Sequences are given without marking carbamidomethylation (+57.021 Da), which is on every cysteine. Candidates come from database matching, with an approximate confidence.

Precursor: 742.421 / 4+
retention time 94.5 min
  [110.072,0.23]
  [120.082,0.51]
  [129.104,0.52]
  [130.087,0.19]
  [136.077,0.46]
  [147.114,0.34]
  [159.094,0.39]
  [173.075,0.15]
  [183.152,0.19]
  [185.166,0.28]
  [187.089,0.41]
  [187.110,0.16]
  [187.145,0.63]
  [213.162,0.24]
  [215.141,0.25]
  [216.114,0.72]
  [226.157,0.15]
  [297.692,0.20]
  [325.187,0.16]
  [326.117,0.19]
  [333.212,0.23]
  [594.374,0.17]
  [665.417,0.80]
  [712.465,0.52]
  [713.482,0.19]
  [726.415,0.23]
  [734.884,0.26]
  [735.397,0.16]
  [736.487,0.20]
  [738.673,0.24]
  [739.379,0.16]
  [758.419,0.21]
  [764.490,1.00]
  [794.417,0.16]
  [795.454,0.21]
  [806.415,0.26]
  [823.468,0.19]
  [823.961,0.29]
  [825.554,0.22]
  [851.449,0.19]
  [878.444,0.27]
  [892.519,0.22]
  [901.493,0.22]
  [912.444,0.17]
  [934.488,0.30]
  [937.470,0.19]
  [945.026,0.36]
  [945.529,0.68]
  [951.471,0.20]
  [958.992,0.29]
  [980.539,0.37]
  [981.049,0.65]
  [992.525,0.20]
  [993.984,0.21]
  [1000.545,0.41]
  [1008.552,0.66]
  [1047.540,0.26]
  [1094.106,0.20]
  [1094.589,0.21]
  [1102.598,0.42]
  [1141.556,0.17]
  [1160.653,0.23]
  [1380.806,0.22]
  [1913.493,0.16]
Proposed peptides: no peptide assigned
Observed mass: 2965.655 Da

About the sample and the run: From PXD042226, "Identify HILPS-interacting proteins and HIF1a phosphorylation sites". Derived from Homo sapiens. Sample details: material: RNA pull-down eluate; treatment: bait: biotinylated sense HILPS RNA. Enzyme used for proteolysis: trypsin. Measured on Q Exactive (HCD).